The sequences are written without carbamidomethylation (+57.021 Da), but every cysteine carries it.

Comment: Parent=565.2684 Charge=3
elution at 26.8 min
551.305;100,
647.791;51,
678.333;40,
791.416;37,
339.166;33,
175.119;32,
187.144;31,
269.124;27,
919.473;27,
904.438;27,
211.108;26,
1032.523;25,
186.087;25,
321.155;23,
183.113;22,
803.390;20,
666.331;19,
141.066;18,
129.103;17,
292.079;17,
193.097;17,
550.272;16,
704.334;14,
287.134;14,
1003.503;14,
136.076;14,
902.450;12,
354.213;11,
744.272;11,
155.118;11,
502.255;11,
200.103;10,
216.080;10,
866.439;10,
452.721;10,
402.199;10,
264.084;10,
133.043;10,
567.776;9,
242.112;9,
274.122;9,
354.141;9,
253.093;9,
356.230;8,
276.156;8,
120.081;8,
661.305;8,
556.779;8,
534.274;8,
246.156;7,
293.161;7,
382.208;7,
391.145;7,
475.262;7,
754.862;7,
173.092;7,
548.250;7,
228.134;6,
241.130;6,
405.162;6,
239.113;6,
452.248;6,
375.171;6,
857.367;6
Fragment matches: 133.043 (imm C(cam)); 173.092 (int. AT); 175.119 (y1); 186.087 (b3); 239.113 (int. TH); 246.156 (y2); 253.093 (int. HD); 264.084 (int. CM-CO); 269.124 (b4-H2O); 274.122 (int. IC); 276.156 (y5^2); 287.134 (b4); 292.079 (int. CM); 354.141 (int. THD); 375.171 (int. TIC); 382.208 (b5-H2O); 391.145 (int. CMV); 402.199 (y7^2); 405.162 (int. ICM); 452.721 (y8^2); 502.255 (y9^2); 534.274 (y5-NH3); 551.305 (y5); 567.776 (y10^2); 647.791 (y11^2); 666.331 (y6); 704.334 (y12^2); 754.862 (y13^2); 803.390 (y7); 904.438 (y8); 1003.503 (y9)
Best hit: GGATICMVTHDPAHAR (secure)
Modifications: only the fixed ones | Formula: C69H112N24O22S2 | Error: +0.5 ppm | Intensity explained: 50% | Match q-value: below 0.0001 | Protein match: ABC transporter, ATP-binding protein (MXAN_7145, Q1CWG5) | Residues: 203-218 | Observed mass: 1692.783 Da

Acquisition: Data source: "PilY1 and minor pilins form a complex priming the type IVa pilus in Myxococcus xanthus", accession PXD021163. Material from Myxococcus xanthus DK 1622 was analysed. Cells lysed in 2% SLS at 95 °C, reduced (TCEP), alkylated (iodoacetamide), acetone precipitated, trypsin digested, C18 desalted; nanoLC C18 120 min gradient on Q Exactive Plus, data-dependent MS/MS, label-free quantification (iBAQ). Experimental condition: strain: DK1622 derivative. Proteolysis: trypsin.